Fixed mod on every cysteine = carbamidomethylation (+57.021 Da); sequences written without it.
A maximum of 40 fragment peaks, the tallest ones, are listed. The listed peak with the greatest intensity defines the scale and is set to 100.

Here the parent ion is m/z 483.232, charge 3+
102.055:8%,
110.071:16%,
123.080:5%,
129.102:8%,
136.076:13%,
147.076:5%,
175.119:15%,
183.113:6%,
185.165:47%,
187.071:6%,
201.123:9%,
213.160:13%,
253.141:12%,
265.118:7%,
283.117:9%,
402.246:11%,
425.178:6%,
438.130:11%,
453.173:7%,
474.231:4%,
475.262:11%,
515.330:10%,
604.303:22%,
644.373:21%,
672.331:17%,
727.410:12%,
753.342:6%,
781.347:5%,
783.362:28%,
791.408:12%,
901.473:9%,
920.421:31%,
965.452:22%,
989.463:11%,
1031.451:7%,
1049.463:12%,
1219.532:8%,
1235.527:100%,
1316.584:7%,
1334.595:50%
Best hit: not identified
Precursor neutral mass: 1446.674 Da

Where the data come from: Species: Nicotiana benthamiana. The sample: material: leaf nuclear fractions and isolated Cajal bodies; extract: fluorescence-activated sorted nuclei and particles, crosslink reversed; method: label-free, Orbitrap Exploris 480, top20 HCD; pooled peak list. Digestion: trypsin. Fragment m/z values are singly charged equivalents where a charge could be assigned, and as recorded otherwise.